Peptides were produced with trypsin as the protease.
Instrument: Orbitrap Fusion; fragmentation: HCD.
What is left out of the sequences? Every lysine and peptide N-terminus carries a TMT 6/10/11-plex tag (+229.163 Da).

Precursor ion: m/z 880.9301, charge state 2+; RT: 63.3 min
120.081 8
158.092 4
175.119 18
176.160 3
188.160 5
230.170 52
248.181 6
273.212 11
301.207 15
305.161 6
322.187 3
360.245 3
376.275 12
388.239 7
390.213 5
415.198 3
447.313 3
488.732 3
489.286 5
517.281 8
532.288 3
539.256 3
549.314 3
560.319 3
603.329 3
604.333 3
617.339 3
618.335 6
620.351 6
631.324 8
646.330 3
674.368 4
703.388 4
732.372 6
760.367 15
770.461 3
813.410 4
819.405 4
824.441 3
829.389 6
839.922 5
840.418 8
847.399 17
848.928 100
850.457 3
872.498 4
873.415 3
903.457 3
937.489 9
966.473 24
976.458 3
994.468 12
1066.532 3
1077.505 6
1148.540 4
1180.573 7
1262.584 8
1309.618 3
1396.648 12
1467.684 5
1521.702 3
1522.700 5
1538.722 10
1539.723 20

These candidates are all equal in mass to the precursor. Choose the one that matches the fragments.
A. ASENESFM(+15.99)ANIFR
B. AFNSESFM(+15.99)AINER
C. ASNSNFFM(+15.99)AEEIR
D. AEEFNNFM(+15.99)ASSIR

A. Matched b and y ions by option: 11 for A, 2 for B, 3 for C and 2 for D.

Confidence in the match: confident
Peak identities:
120.081,immonium F
158.092,y1-NH3
175.119,y1
230.170,whole tag
273.212,a1
301.207,b1
305.161,y2-NH3
322.187,y2
360.245,a2
388.239,b2
489.286,a3
517.281,b3
532.288,y4-NH3
549.314,y4
603.329,y5-NH3
620.351,y5
631.324,b4
703.388,y6-CH4SO
732.372,a5
760.367,b5
819.405,a6
829.389,b6-H2O
847.399,b6
848.928,p-CH4SO^2
850.457,y7-CH4SO
937.489,y8-CH4SO
966.473,a7
976.458,b7-H2O
994.468,b7
1066.532,y9-CH4SO
1077.505,b8-CH4SO
1148.540,b9-CH4SO
1180.573,y10-CH4SO
1262.584,b10-CH4SO
1309.618,y11-CH4SO
1396.648,y12-CH4SO